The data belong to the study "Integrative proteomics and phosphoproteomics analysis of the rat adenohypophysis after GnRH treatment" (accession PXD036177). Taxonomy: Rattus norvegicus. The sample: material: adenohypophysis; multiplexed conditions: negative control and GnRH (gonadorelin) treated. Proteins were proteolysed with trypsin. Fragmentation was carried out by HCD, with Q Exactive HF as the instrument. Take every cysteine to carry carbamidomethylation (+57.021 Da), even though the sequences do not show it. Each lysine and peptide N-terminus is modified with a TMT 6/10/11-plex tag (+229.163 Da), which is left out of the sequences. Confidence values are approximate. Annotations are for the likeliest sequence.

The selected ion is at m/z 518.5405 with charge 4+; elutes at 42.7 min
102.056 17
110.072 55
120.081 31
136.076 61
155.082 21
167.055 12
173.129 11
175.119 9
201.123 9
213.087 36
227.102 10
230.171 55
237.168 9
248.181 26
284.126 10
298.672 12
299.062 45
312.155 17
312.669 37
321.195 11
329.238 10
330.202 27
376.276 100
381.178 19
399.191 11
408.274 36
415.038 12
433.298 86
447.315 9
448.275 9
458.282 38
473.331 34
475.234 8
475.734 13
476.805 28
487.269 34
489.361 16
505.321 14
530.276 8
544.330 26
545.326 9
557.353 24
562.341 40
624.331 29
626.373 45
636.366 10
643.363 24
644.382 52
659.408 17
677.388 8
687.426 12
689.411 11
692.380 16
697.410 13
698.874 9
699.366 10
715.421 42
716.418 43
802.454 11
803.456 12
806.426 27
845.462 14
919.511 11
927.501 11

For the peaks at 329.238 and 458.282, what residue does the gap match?
Measured gap 129.044 versus residue mass 129.043: a match to glutamate (E).

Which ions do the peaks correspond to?
102.056	immonium E
230.171	tag ion
284.126	internal APD
312.155	internal PDV
321.195	y4-18^2+
329.238	b1
330.202	y4^2+
376.276	y1
399.191	internal PDVS
433.298	y2
458.282	b2
544.330	y3-18
557.353	b3
562.341	y3
626.373	b4-18
644.382	b4
687.426	a5
697.410	b5-18
715.421	b5
716.418	y5
845.462	y6
927.501	b7

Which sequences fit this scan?
VEVSAPDVSIEGPEGK
Estimated confidence: 99%
Alternative assignments: none in contention

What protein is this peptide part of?
AHNAK nucleoprotein (Ahnak, A0ABK0LFP9), residues 815 to 830.

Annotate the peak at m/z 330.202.
You are looking at y4^2+ at m/z 330.202, which corresponds to the last 4 residues (PEGK), charge 2+.